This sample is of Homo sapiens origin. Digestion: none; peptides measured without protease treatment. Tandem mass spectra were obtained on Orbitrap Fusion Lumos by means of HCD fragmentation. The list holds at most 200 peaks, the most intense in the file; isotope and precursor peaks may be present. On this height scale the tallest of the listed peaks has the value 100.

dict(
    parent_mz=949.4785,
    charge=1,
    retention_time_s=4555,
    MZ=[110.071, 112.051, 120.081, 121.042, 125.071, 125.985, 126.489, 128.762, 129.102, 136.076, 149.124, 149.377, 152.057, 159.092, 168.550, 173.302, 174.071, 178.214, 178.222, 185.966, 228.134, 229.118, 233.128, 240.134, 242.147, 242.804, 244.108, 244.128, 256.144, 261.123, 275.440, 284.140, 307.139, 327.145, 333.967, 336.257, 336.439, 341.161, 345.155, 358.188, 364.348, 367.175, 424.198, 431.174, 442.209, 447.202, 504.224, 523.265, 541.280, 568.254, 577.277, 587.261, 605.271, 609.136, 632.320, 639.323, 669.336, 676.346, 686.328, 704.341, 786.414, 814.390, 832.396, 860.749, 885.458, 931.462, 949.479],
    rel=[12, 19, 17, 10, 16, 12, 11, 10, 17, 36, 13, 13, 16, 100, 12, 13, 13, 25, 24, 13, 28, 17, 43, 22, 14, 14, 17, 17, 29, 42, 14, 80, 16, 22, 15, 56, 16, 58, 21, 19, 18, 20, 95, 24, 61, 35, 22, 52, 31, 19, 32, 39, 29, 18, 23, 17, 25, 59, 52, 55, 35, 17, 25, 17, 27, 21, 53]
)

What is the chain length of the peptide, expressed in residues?
It has 8 residues.

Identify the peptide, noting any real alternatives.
{"YPWGTVQV": 0.99}

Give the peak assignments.
imm Y = 136.076, imm W = 159.092, y2-H2O = 228.134, a2 = 233.128, b2 = 261.123, internal WGT-H2O = 327.145, internal PWG = 341.161, internal WGT = 345.155, internal PWGT = 442.209, b3 = 447.202, b4 = 504.224, a5 = 577.277, b5-H2O = 587.261, b5 = 605.271, internal PWGTVQ = 669.336, a6 = 676.346, b6-H2O = 686.328, b6 = 704.341, y7 = 786.414, b7-H2O = 814.390, b7 = 832.396, parent-H2O = 931.462, parent = 949.479

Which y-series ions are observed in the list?
y7.

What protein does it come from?
Septin-6 (SEPTIN6, Q14141), residues 256 to 263.